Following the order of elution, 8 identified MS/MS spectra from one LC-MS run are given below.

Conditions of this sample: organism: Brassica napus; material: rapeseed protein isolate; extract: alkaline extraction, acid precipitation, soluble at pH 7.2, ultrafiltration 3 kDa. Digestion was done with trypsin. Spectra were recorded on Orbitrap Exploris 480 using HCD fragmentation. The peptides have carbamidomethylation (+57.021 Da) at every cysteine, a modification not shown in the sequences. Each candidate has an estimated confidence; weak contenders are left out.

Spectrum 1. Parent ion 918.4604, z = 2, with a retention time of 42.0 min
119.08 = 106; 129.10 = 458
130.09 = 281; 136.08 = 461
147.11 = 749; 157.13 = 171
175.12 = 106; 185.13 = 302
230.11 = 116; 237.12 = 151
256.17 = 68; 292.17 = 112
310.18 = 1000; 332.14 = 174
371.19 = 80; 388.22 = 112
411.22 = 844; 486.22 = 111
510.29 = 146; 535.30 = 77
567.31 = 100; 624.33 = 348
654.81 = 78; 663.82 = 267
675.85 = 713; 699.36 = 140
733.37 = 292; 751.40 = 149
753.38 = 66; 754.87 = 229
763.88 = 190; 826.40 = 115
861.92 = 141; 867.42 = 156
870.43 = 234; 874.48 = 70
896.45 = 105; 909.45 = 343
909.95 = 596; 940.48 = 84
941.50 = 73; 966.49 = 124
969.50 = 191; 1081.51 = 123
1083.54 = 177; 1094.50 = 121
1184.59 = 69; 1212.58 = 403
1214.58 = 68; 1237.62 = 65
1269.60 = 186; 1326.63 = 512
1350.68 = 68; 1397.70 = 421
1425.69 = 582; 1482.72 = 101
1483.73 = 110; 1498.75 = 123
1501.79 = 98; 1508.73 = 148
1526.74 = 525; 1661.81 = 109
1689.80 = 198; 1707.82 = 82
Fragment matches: y1 +K = 147.11, y2 +Y = 310.18, y3 +T = 411.22, y4 +V = 510.29, y5 +G = 567.31, y6 +G = 624.33, y7 +E = 753.38, y8 +N = 867.42, y9 +V = 966.49, y10 +D = 1081.51, y11 +R = 1237.62, y12++ +L = 675.85, y13++ +D = 733.37, y15++ +AD = 826.40, y16++ +A = 861.92, b2 +LA = 185.13, b3 +A = 256.17, b4 +D = 371.19, b5 +D = 486.22, b8 +LRD = 870.43, b9 +V = 969.50, b10 +N = 1083.54, b11 +E = 1212.58, b12 +G = 1269.60, b13 +G = 1326.63, b13++ = 663.82, b14 +V = 1425.69, b15 +T = 1526.74, b15++ = 763.88, b16 +Y = 1689.80, y1-H2O = 129.10, y1-NH3 = 130.09, y2-H2O = 292.17, b13-H2O++ = 654.81, b15-H2O = 1508.73, b15-H2O++ = 754.87, a2 = 157.13, a11 = 1184.59, a14 = 1397.70, a15 = 1498.75, a16 = 1661.81, precursor-H2O++ = 909.45, precursor-NH3++ = 909.95, imm(Y) = 136.08
Sequence: LAADDLRDVNEGGVTYK
Confidence: 99%
Lower-ranked matches: none
Mass error: +0.1 ppm | Intensity explained: 86% | Precursor neutral mass: 1834.906 Da | Stretches of unproven order: none

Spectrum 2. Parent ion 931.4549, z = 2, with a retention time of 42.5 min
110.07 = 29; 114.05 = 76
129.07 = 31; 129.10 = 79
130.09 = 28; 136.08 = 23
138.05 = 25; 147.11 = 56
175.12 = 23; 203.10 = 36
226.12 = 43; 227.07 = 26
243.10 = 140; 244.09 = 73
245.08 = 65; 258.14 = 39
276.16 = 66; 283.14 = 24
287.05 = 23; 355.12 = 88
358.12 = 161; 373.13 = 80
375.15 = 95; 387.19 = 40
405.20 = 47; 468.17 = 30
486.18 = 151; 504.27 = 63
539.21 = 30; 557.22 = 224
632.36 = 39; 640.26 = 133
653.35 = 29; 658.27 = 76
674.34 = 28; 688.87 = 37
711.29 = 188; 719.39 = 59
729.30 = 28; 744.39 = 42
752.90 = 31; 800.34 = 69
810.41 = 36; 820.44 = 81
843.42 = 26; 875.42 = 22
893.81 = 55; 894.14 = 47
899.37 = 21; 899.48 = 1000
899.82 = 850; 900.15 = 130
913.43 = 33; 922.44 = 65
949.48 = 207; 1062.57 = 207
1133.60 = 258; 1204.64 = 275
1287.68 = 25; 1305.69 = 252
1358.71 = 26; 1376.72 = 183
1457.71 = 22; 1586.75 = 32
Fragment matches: y1 +K = 147.11, y2 +E = 276.16, y3 +E = 405.20, y4 +V = 504.27, y5 +K = 632.36, y6 +S = 719.39, y7 +T = 820.44, y8 +E = 949.48, y9 +I = 1062.57, y10 +A = 1133.60, y11 +A = 1204.64, y12 +T = 1305.69, y12++ = 653.35, y13 +A = 1376.72, y13++ = 688.87, y14++ +Q = 752.90, y15++ +D = 810.41, b1 +[Acetyl]-A = 114.05, b2 +E = 243.10, b3 +D = 358.12, b4 +Q = 486.18, b5 +A = 557.22, b6 +T = 658.27, b7 +A = 729.30, b8 +A = 800.34, b9 +I = 913.43, b14 = 1457.71, b15 +E = 1586.75, y1-H2O = 129.10, y1-NH3 = 130.09, y2-H2O = 258.14, y3-H2O = 387.19, y12-H2O = 1287.68, y13-H2O = 1358.71, y14-NH3++ = 744.39, b4-H2O = 468.17, b5-H2O = 539.21, b6-H2O = 640.26, b7-H2O = 711.29, precursor-H2O++ = 922.44, int ED-H2O = 227.07, int DQ = 244.09, int ED = 245.08, int EDQ-H2O = 355.12, int EDQ = 373.13
Sequence: [Acetyl]-AEDQATAAIETSKVEEK
Confidence: 99%
Lower-ranked matches: none
Mass error: -0.0 ppm | Intensity explained: 61% | Precursor neutral mass: 1860.895 Da | Stretches of unproven order: none

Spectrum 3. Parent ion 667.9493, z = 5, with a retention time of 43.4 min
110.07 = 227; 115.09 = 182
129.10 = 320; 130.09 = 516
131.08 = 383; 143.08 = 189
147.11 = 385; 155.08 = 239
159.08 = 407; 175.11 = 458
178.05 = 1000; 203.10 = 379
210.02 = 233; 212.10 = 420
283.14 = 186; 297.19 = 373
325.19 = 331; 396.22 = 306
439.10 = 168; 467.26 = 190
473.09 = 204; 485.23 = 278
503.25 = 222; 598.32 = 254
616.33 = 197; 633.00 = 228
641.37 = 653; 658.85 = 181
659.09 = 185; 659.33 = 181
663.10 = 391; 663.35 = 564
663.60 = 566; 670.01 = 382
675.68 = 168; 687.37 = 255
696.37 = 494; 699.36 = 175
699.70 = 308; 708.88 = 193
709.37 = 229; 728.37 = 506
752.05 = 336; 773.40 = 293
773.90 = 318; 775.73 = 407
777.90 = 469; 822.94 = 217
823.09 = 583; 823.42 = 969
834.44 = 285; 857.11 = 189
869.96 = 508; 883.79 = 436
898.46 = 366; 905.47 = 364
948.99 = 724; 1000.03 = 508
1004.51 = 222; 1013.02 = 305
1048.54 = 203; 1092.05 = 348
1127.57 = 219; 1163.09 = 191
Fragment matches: y1 +K = 147.11, y12++ = 709.37, y13++ +H = 777.90, y14++ +I = 834.44, y15++ +A = 869.96, y16++ +A = 905.47, y17++ +S = 948.99, y17+++ = 633.00, y18++ +Q = 1013.02, y18+++ = 675.68, y19++ +A = 1048.54, y19+++ = 699.36, y20++ +S = 1092.05, y20+++ = 728.37, y21++ +A = 1127.57, y21+++ = 752.05, y22++ +A = 1163.09, y22+++ = 775.73, y26+++ = 883.79, b2 +AS = 159.08, b6 = 503.25, b7 +I = 616.33, b8 +A = 687.37, b11 +PGG = 898.46, y1-H2O = 129.10, y1-NH3 = 130.09, y18-NH3++ = 1004.51, b6-H2O = 485.23, b7-H2O = 598.32, b10-H2O = 823.42, a2 = 131.08, int AA-CO = 115.09, int AA = 143.08, int PG = 155.08, int PGG = 212.10, int APGG = 283.14, int PGGI = 325.19, int PGGIA = 396.22, int PGGIAA = 467.26, imm(H) = 110.07, y19+++ 13C = 699.70
Sequence: ASGTSVIAPGGIAASAQSAAIHNATVDRDEEKIK
Confidence: 99%
Lower-ranked matches: none
Mass error: -0.5 ppm | Intensity explained: 61% | Precursor neutral mass: 3334.710 Da | Stretches of unproven order: A1-S2, G3-V6, P9-G11, N23-I33

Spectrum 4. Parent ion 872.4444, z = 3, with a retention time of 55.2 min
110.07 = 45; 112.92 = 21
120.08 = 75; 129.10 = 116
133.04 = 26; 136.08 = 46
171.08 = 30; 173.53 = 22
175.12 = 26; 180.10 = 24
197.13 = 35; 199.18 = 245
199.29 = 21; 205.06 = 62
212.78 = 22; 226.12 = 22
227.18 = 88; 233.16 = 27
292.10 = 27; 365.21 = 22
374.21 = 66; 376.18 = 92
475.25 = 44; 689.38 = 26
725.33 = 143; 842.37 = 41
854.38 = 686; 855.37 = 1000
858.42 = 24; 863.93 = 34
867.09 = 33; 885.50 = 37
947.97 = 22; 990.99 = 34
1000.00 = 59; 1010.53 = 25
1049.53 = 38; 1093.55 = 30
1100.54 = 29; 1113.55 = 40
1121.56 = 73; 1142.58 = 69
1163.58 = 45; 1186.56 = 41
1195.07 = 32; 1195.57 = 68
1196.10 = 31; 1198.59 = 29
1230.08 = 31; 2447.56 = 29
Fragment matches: y3 +KDN = 376.18, y4 +V = 475.25, y6 +TI = 689.38, y8 +PV = 885.50, y10 +PC = 1142.58, y18++ = 1000.00, y19++ +V = 1049.53, y21++ +GS = 1121.56, y22++ +M[Oxidation] = 1195.07, b2 +II = 227.18, b3 +M[Oxidation] = 374.21, y17-NH3++ = 947.97, y18-H2O++ = 990.99, y22-NH3++ = 1186.56, a2 = 199.18, int M[Oxidation]GS = 292.10, imm(H) = 110.07, imm(F) = 120.08, imm(C(cam)) = 133.04, y22++ 13C = 1195.57
Sequence: IIM[Oxidation]GSVSSFVIDHAPCPVTIVKDN
Confidence: 90%
Lower-ranked matches: none
Mass error: -0.8 ppm | Intensity explained: 31% | Precursor neutral mass: 2614.311 Da | Stretches of unproven order: G4-S5, S7-A14, P15-C16, P17-V18, T19-I20, K22-N24

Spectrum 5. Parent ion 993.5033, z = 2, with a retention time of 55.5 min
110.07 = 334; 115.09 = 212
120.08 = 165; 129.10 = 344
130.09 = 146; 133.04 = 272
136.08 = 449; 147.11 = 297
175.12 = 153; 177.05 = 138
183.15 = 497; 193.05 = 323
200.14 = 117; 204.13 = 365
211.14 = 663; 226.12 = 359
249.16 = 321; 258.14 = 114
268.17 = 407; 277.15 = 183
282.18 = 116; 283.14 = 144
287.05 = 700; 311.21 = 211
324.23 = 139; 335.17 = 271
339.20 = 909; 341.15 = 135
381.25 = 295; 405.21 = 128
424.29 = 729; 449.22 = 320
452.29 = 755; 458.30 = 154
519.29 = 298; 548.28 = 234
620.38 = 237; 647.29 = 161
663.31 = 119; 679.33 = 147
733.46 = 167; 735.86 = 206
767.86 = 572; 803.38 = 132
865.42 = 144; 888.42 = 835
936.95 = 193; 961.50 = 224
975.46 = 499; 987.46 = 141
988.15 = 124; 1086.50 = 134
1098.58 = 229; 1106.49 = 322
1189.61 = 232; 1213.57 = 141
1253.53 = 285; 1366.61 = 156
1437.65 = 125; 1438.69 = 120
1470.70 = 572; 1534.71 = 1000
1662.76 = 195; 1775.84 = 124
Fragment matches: y1 +K = 147.11, y2 +G = 204.13, y3 +M = 335.17, y4 +N = 449.22, y5 +V = 548.28, y6 +D = 663.31, y8 +PQ = 888.42, y9 +S = 975.46, y10 +M = 1106.49, y11 +M[Oxidation] = 1253.53, y12 +L = 1366.61, y13 +A = 1437.65, y14 +P = 1534.71, y14++ = 767.86, y15++ +A = 803.38, y16 +G = 1662.76, y17 +L = 1775.84, y18++ +P = 936.95, b2 +LP = 211.14, b3 +L = 324.23, b4 +G = 381.25, b5 +A = 452.29, b7 +PA = 620.38, b8 +L = 733.46, b11 +M[Oxidation]MS = 1098.58, b14 +PQD = 1438.69, y1-H2O = 129.10, y1-NH3 = 130.09, y14-CH4SO = 1470.70, y14-CH4SO++ = 735.86, a2 = 183.15, a5 = 424.29, precursor-CH4SO++ = 961.50, int PQ = 226.12, int PLG = 268.17, int PAL = 282.18, int PLGA = 339.20, int PQD = 341.15, int PALM[Oxidation]MS = 647.29
Sequence: LPLGAPALM[Oxidation]MSPQDVNMGK
Confidence: 85%
Lower-ranked matches: none
Mass error: +6.9 ppm | Intensity explained: 71% | Precursor neutral mass: 1984.992 Da | Stretches of unproven order: P12-Q13

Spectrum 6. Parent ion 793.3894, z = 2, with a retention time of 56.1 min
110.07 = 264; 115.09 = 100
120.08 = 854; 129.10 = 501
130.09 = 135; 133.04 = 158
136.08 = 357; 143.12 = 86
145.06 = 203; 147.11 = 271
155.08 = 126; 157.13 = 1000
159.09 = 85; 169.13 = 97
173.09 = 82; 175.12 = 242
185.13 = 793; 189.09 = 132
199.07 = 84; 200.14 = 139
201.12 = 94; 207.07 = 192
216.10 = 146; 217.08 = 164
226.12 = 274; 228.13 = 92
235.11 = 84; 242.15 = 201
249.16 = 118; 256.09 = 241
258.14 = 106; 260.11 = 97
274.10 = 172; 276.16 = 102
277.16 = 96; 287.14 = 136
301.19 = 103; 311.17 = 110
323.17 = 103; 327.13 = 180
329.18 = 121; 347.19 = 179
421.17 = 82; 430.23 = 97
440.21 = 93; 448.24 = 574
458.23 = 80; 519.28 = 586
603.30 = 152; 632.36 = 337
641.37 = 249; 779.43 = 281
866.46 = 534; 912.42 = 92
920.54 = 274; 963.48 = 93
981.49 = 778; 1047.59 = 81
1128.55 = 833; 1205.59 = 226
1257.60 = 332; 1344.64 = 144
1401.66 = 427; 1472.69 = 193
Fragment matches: y1 +K = 147.11, y2 +E = 276.16, y3 +A = 347.19, y4 +T = 448.24, y5 +A = 519.28, y6 +L = 632.36, y7 +F = 779.43, y8 +S = 866.46, y9 +D = 981.49, y10 +F = 1128.55, y11 +E = 1257.60, y12 +S = 1344.64, y13 +G = 1401.66, y14 +A = 1472.69, b2 +LA = 185.13, b3 +G = 242.15, b4 +S = 329.18, b5 +E = 458.23, y1-H2O = 129.10, y1-NH3 = 130.09, y2-H2O = 258.14, y4-H2O = 430.23, y9-H2O = 963.48, b4-H2O = 311.17, b5-H2O = 440.21, a2 = 157.13, a4 = 301.19, int GS = 145.06, int AT-H2O = 155.08, int AT = 173.09, int SE-CO = 189.09, int SE-H2O = 199.07, int AGS = 216.10, int SE = 217.08, int SF = 235.11, int GSE-H2O = 256.09, int GSE = 274.10, int GSEF = 421.17, imm(F) = 120.08
Sequence: LAGSEFDSFLATAEK
Confidence: 99%
Lower-ranked matches: none
Mass error: -1.8 ppm | Intensity explained: 74% | Precursor neutral mass: 1584.764 Da | Stretches of unproven order: none

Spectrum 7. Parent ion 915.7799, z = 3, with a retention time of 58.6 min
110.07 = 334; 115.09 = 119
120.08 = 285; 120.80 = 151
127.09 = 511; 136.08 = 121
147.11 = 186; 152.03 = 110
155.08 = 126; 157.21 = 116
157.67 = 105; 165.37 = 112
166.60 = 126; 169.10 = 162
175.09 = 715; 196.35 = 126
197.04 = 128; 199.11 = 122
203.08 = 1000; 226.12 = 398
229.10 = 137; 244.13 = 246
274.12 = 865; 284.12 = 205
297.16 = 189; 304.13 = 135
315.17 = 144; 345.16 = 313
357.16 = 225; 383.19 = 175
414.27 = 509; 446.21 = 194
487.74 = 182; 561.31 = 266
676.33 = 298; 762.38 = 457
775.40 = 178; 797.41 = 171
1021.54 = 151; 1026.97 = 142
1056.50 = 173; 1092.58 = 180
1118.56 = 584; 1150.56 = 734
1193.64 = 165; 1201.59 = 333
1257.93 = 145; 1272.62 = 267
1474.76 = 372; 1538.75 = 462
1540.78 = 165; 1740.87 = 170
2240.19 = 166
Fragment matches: y1 +K = 147.11, y4 +PGI = 414.27, y5 +M[Oxidation] = 561.31, y6 +D = 676.33, y7 +V = 775.40, y9 +FV = 1021.54, y10 +A = 1092.58, y14 = 1538.75, y21++ = 1150.56, b2 +AM = 203.08, b3 +A = 274.12, b4 +A = 345.16, b5 +T = 446.21, y14-CH4SO = 1474.76, y16-CH4SO = 1740.87, y21-CH4SO++ = 1118.56, a2 = 175.09, int PG-CO = 127.09, int PG = 155.08, int PA = 169.10, int TP = 199.11, int AAT-H2O = 226.12, int AAT = 244.13, int PAD = 284.12, int PADV = 383.19, imm(H) = 110.07, imm(F) = 120.08, imm(Y) = 136.08
Sequence: AMAATPADVIEHPDAYAFVVDM[Oxidation]PGIK
Confidence: 90%
Lower-ranked matches: none
Mass error: -0.4 ppm | Intensity explained: 70% | Precursor neutral mass: 2744.318 Da | Stretches of unproven order: A1-M2, P6-H12, P13-Y16, F18-V19, P23-I25

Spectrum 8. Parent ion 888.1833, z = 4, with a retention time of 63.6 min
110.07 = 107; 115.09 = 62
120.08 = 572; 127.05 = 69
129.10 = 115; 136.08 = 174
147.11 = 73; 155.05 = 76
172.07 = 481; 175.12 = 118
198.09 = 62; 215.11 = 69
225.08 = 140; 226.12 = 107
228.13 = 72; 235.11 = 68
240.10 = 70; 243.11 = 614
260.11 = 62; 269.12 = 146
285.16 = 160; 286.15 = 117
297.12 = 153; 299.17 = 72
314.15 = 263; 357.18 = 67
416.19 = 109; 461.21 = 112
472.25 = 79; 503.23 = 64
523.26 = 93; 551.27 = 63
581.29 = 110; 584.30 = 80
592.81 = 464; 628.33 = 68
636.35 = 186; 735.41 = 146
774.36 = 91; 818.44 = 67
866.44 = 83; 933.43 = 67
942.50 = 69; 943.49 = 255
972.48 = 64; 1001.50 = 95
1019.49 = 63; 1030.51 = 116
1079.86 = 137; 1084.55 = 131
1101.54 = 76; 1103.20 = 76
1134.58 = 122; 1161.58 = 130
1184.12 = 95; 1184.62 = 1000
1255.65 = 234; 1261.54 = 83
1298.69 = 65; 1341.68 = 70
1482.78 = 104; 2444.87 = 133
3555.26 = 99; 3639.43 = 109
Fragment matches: y1 +R = 175.12, y4 +FSN = 523.26, y5 +L = 636.35, y6 +V = 735.41, y10 = 1184.62, y10++ = 592.81, y11 +A = 1255.65, y11++ = 628.33, y13 +NL = 1482.78, y20++ = 1134.58, y21++ +V = 1184.12, y27+++ = 972.48, y28+++ +S = 1001.50, y29+++ +S = 1030.51, y31+++ +AF = 1103.20, b2 +GN = 172.07, b3 +A = 243.11, b4 +A = 314.15, b5 +F = 461.21, y10-NH3++ = 584.30, b2-NH3 = 155.05, b4-NH3 = 297.12, a3 = 215.11, a4 = 286.15, int IN = 228.13, int FS = 235.11, int AIN = 299.17, imm(H) = 110.07, imm(F) = 120.08
Sequence: GNAAFSSGDFASAVTHFTDAINLAPTNHVLFSNR
Confidence: 90%
Lower-ranked matches: none
Mass error: -0.9 ppm | Intensity explained: 63% | Precursor neutral mass: 3548.704 Da | Stretches of unproven order: G1-N2, G8-A13, T15-I21, N22-L23, P25-H28, F31-N33